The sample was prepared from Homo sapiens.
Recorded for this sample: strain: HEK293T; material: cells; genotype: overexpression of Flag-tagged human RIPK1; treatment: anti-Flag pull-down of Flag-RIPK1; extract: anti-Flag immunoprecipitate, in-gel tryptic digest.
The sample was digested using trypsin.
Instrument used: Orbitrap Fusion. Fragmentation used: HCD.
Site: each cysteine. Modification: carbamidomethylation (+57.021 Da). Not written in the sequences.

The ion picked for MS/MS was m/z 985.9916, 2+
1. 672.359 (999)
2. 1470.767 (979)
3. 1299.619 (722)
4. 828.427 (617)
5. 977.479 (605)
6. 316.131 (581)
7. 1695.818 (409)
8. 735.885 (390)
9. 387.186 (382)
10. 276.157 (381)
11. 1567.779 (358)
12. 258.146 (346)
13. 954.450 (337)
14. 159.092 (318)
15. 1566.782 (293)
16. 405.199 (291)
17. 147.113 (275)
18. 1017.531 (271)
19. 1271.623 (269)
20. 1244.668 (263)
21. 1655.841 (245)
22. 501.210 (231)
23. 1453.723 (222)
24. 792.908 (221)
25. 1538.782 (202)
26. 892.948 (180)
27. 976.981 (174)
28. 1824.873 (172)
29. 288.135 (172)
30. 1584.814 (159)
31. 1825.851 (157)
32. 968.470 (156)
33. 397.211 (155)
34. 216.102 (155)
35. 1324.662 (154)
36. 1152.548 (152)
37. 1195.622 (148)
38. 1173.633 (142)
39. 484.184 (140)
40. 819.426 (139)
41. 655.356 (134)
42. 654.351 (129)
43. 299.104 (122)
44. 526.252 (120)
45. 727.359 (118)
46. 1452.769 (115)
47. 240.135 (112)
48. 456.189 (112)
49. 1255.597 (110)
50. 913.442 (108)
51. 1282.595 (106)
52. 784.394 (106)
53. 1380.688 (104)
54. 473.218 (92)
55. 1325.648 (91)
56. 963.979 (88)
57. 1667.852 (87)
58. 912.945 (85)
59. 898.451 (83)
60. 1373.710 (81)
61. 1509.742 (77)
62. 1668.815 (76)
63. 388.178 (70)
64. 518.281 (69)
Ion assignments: 147.113 = y1, 276.157 = y2, 405.199 = y3, 518.281 = y4, 672.359 = y6, 819.426 = y7, 1017.531 = y9, 1173.633 = y10, 1244.668 = y11, 1373.710 = y12, 1470.767 = y13, 735.885 = y13++, 1584.814 = y14, 792.908 = y14++, 1655.841 = y15, 828.427 = y15++, 892.948 = y16++, 316.131 = b2, 501.210 = b4, 954.450 = b8, 526.252 = b9++, 1152.548 = b10, 1299.619 = b11, 1566.782 = b14, 1695.818 = b15, 1824.873 = b16, 258.146 = y2-H2O, 387.186 = y3-H2O, 388.178 = y3-NH3, 654.351 = y6-H2O, 1567.779 = y14-NH3, 784.394 = y14-NH3++, 484.184 = b4-NH3, 1282.595 = b11-NH3, 288.135 = a2, 473.218 = a4, 1271.623 = a11, 1538.782 = a14, 976.981 = precursor-H2O++, 977.479 = precursor-NH3++, 397.211 = internal PGIE, 159.092 = immonium W
Interpretation: WEANPEARPTFPGIEEK
P(correct): 99%
Modifications: none
Elemental formula: C89H131N23O28
Calculated monoisotopic mass: 1969.9534 Da
Backbone bonds with an ion: 15 of 16
From protein: Receptor-interacting serine/threonine-protein kinase 1 (RIPK1, Q13546)
Protein positions: 268-284
Taxon: Homo sapiens
Termini: one end was not made by the enzyme
Stretches of unproven order: P12-G13